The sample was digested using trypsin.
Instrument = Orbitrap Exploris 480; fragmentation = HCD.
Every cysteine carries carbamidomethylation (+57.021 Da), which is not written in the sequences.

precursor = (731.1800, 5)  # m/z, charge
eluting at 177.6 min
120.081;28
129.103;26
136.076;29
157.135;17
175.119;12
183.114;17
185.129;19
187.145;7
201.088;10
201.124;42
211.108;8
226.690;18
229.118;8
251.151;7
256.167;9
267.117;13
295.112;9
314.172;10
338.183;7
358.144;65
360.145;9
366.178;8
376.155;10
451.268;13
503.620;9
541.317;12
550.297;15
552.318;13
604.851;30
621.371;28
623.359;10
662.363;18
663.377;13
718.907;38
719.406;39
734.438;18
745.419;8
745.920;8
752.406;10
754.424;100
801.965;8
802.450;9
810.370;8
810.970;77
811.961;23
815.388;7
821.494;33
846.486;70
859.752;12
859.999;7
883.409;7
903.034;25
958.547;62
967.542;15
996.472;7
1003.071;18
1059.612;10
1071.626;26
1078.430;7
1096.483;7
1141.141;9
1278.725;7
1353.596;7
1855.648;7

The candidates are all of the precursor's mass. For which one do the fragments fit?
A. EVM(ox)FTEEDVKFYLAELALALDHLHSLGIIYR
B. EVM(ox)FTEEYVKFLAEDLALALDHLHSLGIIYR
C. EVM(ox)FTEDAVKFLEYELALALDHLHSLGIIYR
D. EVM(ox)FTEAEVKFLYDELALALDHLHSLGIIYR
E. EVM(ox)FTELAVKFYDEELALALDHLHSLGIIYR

Option A, EVM(ox)FTEEDVKFYLAELALALDHLHSLGIIYR.

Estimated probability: 99%
Ion assignments: imm(F) 120.081; imm(Y) 136.076; internal LA-CO 157.135; y1 175.119; internal LA 185.129; internal AE 201.088; a2 201.124; b2-H2O 211.108; b2 229.118; internal HL 251.151; internal ALA 256.167; internal M(ox)F-CO 267.117; internal M(ox)F 295.112; internal LAE 314.172; y2 338.183; b3-H2O 358.144; internal LDH 366.178; b3 376.155; y3 451.268; internal KFYL 552.318; y10^2 604.851; y5 621.371; y11^2 662.363; y12^2 718.907; y12^2 iso1 719.406; y13-H2O^2 745.419; y13-NH3^2 745.920; y13^2 754.424; y14-H2O^2 801.965; y14-NH3^2 802.450; y14^2 810.970; b13-H2O^2 815.388; y7 821.494; y15^2 846.486; y16^2 903.034; y8 958.547; y17^2 967.542; y18^2 1003.071; y19^2 1059.612; y9 1071.626; y20^2 1141.141; y22^2 1278.725; b11-H2O 1353.596